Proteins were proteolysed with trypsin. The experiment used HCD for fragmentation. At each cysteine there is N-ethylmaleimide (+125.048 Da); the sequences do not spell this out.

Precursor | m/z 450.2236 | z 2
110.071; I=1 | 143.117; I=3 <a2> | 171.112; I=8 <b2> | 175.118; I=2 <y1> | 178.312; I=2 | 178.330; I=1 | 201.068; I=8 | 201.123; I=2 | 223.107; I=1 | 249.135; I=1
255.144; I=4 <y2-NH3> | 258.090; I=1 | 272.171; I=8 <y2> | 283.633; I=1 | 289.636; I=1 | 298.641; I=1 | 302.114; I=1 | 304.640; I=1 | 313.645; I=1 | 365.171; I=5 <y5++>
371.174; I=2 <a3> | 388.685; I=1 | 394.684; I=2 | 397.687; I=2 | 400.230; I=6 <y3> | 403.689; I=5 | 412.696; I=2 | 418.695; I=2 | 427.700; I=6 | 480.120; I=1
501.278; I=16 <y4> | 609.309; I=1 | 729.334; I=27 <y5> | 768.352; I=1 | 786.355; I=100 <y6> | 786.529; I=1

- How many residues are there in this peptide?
  7 amino acid residues.

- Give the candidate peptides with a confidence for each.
  IGCTQPR - 99%

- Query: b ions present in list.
  b2.